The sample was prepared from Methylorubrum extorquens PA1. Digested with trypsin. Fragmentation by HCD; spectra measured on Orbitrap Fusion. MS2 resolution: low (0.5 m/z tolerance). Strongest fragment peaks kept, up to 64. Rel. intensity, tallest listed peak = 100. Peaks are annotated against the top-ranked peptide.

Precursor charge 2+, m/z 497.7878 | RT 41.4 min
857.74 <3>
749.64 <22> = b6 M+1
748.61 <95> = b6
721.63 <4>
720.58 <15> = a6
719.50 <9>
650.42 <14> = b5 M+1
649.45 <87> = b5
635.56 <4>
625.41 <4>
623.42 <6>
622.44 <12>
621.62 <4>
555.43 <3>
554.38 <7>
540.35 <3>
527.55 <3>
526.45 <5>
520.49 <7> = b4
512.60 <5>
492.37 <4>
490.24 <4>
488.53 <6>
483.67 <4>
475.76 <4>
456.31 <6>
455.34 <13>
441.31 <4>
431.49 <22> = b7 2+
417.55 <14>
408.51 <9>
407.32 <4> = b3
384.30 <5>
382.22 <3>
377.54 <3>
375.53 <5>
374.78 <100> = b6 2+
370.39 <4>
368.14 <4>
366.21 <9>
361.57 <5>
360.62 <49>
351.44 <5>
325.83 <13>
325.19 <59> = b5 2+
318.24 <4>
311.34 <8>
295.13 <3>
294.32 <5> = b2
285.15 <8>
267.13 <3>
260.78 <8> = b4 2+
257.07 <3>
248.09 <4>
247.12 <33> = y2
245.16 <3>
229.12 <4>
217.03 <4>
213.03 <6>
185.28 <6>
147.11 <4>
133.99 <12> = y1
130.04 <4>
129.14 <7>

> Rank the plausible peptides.
HRIIEVLD 99%

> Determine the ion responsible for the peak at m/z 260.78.
The ion b4 2+ accounts for m/z 260.78: the first 4 residues (HRII), charge 2+.

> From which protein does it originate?
DUF1236 domain-containing protein (BK022_06895, A0A1S1P7H2), residues 130 to 137.

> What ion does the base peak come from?
The signal at m/z 374.78 is annotated b6 2+: the first 6 residues (HRIIEV), charge 2+.

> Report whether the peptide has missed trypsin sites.
1, on the C-terminal side of R2.